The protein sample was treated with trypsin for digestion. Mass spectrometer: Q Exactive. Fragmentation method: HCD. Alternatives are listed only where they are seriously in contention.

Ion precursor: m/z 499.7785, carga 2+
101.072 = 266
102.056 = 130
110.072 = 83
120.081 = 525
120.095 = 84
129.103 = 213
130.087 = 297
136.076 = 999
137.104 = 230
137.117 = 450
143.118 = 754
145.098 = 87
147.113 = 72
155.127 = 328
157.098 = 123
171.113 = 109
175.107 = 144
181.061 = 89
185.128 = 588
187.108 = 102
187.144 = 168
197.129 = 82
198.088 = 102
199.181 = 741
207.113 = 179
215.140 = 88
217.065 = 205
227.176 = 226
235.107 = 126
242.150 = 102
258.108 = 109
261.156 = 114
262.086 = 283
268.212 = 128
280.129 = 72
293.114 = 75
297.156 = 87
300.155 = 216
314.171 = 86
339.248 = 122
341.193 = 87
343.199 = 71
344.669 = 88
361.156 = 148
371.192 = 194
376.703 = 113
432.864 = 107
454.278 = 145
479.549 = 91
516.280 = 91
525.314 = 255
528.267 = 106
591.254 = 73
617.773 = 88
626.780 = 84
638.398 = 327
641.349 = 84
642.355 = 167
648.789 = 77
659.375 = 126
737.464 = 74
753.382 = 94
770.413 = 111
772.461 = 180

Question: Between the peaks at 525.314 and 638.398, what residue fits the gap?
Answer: Observed difference: 113.084. Matching residue: leucine or isoleucine (L/I). Residue mass: 113.084.

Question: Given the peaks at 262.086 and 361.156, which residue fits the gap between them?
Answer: The spacing comes out at 99.070. That corresponds to valine (V), residue mass 99.068.

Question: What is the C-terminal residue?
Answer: Lysine, i.e. K.

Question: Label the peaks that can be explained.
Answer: y1 (155.127) | y2 (268.212) | y3 (339.248) | y4 (454.278) | y5 (525.314) | y6 (638.398) | y7 (737.464) | b2 (262.086) | b3 (361.156) | y1-H2O (137.117) | b2-CH4SO (198.088) | b3-CH4SO (297.156)

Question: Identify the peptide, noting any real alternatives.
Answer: M[+15.9949]NVLADALK[+8.0142]
Probability correct: 99%

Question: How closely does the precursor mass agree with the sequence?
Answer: Calculated m/z 499.7752 implies an error of +6.7 ppm.

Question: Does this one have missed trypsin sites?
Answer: There are none.

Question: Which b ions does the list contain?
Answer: b2 and b3.

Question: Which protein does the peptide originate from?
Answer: Small ribosomal subunit protein uS8 (RPS15A, P62244, Homo sapiens), residues 4 to 12.